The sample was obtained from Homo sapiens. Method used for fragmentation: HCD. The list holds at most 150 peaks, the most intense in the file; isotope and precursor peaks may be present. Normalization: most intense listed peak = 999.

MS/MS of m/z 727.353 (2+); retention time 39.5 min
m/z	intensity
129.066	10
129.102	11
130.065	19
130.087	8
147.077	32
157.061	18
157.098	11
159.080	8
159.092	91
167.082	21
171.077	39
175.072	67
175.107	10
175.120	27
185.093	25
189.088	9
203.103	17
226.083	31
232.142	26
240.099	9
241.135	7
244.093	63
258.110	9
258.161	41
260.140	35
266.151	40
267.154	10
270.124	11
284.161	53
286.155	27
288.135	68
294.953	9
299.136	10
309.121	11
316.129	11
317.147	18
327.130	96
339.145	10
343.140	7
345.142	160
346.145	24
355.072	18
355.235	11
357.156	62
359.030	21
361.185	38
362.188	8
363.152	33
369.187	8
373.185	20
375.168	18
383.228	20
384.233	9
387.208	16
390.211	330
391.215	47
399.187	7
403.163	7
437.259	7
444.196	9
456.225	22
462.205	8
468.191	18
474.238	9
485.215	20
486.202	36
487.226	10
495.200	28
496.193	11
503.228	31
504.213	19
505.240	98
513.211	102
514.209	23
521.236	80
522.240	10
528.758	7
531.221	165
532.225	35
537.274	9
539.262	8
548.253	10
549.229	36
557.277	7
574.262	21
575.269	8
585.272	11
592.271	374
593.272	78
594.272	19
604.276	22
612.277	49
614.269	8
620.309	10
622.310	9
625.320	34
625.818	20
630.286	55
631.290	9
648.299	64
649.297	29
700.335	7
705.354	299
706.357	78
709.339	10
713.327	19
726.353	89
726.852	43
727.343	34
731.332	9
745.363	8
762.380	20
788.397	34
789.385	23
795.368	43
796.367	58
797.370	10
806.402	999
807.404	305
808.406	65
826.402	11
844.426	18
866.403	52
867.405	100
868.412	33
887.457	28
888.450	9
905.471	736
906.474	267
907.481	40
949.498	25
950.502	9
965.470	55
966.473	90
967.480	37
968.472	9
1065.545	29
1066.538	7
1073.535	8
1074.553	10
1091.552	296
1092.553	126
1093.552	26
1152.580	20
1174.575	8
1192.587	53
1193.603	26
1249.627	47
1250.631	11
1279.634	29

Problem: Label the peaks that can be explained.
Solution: a(2)+ = 147.077, b(2)-H2O+ = 157.061, imm. W = 159.092, internal-ST-H2O = 171.077, b(2)+ = 175.072, y(1)+ = 175.120, internal-ST = 189.088, y(2)+ = 232.142, b(3)-H2O+ = 244.093, internal-WV-CO = 258.161, internal-TW-CO = 260.140, internal-TW-H2O = 270.124, internal-WV = 286.155, internal-TW = 288.135, b(4)-H2O+ = 345.142, b(4)-H2O+ isotope = 346.145, internal-STW-H2O = 357.156, b(4)+ = 363.152, y(4)-NH3+ = 373.185, internal-STW = 375.168, y(4)+ = 390.211, y(4)+ isotope = 391.215, internal-STWV = 474.238, y(5)-H2O+ = 487.226, y(5)+ = 505.240, a(5)+ = 521.236, a(5)+ isotope = 522.240, b(5)-H2O+ = 531.221, b(5)-H2O+ isotope = 532.225, y(10)-H2O++ = 537.274, b(5)+ = 549.229, y(6)-H2O+ = 574.262, y(6)-H2O+ isotope = 575.269, y(6)+ = 592.271, y(6)+ isotope = 593.272, y(6)+ 2nd isotope = 594.272, a(6)+ = 620.309, b(6)-H2O+ = 630.286, b(6)-H2O+ isotope = 631.290, b(6)+ = 648.299, b(6)+ isotope = 649.297, y(7)+ = 705.354, y(7)+ isotope = 706.357, b(7)-H2O+ = 731.332, y(8)-H2O+ = 788.397, y(8)-NH3+ = 789.385, y(8)+ = 806.402, y(8)+ isotope = 807.404, y(8)+ 2nd isotope = 808.406, b(8)-H2O+ = 844.426, y(9)-H2O+ = 887.457, y(9)+ = 905.471, y(9)+ isotope = 906.474, y(9)+ 2nd isotope = 907.481, y(10)-H2O+ = 1073.535, y(10)+ = 1091.552, y(10)+ isotope = 1092.553, y(10)+ 2nd isotope = 1093.552, y(11)-H2O+ = 1174.575, y(11)+ = 1192.587, y(12)+ = 1279.634

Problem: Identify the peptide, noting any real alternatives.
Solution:
1) SSSTWVTLSDGTGR [almost certain, 99%]

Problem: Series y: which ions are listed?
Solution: y1, y2, y4, y5, y6, y7, y8, y9, y10, y11 and y12.

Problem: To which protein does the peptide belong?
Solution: NudC domain-containing protein 1 (NUDCD1, Q96RS6), residues 122 to 135.

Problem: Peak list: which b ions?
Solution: b2, b4, b5 and b6.

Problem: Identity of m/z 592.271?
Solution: The ion y(6)+ gives the peak at m/z 592.271; it corresponds to the last 6 residues (SDGTGR), charge 1+.